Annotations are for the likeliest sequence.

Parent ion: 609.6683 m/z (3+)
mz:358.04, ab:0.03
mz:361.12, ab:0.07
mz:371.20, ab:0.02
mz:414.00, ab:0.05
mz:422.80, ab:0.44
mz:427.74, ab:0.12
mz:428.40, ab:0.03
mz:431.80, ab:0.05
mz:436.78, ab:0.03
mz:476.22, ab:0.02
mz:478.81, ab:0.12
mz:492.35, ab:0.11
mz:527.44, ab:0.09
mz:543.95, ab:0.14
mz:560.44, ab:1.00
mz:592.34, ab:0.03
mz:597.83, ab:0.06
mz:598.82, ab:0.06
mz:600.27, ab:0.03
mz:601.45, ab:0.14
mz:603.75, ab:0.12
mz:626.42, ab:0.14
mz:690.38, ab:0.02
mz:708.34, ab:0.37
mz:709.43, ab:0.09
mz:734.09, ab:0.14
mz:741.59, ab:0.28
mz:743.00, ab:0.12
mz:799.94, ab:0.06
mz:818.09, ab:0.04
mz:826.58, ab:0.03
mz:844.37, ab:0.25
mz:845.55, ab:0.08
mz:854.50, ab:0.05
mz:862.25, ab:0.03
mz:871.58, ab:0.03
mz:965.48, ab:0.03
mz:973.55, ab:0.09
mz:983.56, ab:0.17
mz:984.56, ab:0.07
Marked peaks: 361.12 is y3 +SVR, 476.22 is y4 +D, 690.38 is y6 +T[-18.0106]M, 844.37 is y8 +PG, 422.80 is y8++, 973.55 is y9 +E, 543.95 is y10++ +L, 601.45 is y11++ +D, 527.44 is b3 +[+229.1629]-AIL, 626.42 is b4 +V, 741.59 is b5 +D, 854.50 is b6 +L, 427.74 is b6++, 983.56 is b7 +E, 492.35 is b7++, 734.09 is b12++, 965.48 is b7-H2O, 560.44 is b9-H2O++, 818.09 is b14-H2O++, 603.75 is prec-H2O+++, 845.55 is y8 isotope, 984.56 is b7 isotope
Call: [+229.1629]-AILVDLEPGT[-18.0106]MDSVR, likely or [+229.1629]-AILVDLEPGTMD[-18.0106]SVR, unlikely

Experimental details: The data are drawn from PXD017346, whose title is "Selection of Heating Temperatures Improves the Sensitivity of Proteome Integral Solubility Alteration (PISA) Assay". Species of origin: Homo sapiens. Sample conditions: material: cell line lysate. The protease used was trypsin. Spectra were acquired by CID fragmentation; the instrument was Orbitrap Fusion. Fragment m/z values are accurate only to about 0.5.